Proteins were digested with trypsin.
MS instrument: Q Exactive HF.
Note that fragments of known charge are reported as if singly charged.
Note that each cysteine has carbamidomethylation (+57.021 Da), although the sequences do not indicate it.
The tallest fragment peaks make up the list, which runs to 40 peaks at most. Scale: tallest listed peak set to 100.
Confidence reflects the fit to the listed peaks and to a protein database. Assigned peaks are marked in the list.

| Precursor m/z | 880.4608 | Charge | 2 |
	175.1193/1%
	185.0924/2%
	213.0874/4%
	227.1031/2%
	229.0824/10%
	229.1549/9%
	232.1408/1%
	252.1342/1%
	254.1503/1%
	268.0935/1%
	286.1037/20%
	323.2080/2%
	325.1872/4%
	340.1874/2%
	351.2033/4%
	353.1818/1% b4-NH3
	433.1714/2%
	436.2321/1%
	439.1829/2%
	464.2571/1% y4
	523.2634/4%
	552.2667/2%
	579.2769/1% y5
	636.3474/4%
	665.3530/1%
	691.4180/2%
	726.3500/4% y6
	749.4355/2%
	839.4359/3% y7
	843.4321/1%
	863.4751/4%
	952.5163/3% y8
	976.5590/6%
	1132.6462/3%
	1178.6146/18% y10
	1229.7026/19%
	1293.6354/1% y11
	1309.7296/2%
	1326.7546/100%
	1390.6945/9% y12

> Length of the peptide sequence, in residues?
The peptide has 16 residues.

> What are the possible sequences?
QGALPDPELIFDSVMK, good

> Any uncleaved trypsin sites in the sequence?
Zero missed sites.